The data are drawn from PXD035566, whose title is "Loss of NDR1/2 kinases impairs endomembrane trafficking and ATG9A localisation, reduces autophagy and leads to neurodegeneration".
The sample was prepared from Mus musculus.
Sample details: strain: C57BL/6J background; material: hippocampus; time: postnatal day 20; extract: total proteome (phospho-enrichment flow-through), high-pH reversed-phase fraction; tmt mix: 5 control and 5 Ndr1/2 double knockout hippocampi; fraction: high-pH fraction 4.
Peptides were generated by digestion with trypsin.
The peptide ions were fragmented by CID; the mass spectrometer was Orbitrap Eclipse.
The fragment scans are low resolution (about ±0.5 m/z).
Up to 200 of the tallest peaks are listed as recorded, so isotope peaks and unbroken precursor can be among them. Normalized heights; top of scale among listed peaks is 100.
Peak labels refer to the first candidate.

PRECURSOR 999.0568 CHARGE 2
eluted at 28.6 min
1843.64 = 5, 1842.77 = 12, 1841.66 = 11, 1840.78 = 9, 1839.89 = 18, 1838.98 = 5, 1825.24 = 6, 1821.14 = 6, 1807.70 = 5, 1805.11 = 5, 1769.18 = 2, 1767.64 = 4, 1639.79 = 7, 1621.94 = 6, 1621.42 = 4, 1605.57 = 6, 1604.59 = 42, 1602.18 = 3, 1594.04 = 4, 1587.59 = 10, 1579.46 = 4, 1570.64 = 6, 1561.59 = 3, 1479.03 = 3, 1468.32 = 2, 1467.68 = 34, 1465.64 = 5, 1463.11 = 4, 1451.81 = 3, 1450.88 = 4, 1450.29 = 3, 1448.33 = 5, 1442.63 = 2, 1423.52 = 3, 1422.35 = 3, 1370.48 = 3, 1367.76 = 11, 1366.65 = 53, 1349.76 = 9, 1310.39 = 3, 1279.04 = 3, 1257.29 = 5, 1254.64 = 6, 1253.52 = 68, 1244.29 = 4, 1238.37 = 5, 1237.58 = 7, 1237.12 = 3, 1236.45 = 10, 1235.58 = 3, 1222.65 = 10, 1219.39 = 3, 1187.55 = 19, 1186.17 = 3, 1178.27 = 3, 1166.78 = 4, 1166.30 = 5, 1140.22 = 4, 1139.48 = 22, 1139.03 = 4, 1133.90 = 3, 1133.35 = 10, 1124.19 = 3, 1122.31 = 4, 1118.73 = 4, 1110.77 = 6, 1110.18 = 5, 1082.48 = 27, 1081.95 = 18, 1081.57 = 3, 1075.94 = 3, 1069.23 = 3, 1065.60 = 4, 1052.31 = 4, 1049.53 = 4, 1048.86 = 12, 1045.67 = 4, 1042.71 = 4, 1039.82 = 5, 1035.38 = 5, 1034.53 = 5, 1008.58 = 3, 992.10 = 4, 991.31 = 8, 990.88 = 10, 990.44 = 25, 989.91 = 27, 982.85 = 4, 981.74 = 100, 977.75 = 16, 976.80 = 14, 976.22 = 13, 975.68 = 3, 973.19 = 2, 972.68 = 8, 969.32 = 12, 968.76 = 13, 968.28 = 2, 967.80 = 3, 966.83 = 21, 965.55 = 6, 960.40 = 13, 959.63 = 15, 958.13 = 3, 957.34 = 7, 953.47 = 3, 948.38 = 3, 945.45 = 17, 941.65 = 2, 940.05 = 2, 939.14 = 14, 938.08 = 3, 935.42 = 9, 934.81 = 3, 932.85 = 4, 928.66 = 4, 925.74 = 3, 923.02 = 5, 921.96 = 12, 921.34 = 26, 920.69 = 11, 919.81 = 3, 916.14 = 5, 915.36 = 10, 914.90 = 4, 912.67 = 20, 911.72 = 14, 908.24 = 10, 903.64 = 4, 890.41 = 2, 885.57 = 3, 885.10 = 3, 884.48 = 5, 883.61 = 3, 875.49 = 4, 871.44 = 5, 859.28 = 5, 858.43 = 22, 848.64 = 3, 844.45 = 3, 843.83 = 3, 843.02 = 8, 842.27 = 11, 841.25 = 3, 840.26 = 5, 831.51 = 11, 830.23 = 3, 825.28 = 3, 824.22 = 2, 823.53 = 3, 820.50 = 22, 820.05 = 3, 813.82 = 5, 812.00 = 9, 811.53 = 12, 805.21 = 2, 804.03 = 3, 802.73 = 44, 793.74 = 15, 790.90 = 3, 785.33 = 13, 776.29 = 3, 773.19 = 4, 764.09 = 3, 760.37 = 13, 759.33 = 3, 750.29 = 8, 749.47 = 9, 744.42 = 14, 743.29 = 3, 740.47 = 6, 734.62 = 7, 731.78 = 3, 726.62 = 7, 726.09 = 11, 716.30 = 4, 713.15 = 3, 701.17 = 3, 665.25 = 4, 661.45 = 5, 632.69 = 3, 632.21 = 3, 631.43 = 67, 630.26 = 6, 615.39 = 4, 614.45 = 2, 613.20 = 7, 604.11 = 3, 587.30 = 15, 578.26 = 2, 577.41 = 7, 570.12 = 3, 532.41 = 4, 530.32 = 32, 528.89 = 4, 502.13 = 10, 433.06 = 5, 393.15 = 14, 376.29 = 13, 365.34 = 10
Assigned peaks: 376.29 -> y1, 393.15 -> b1, 502.13 -> a2, 530.32 -> b2, 532.41 -> y2, 631.43 -> y3, 716.30 -> a4, 744.42 -> b4, 760.37 -> y4, 802.73 -> y12++, 811.53 -> b12++, 831.51 -> y5, 840.26 -> b5-H2O, 858.43 -> b5, 859.28 -> b5 M+1, 915.36 -> b6, 945.45 -> y6, 989.91 -> prec-H2O++, 1052.31 -> b7, 1082.48 -> y7, 1139.48 -> y8, 1235.58 -> y9-H2O, 1253.52 -> y9, 1254.64 -> y9 M+1, 1366.65 -> y10, 1367.76 -> y10 M+1, 1465.64 -> b11, 1467.68 -> y11, 1604.59 -> y12, 1605.57 -> y12 M+1
Top candidate: [TMT6plex]-YHTINGHNAEVRK[TMT6plex]
Match probability: 0.99
Not ruled out: none close
Mass error: -0.9 ppm
From protein: Heterogeneous nuclear ribonucleoproteins A2/B1 (Hnrnpa2b1, O88569)
Location: 174-186
Species: Mus musculus
Precursor neutral mass: 1996.099 Da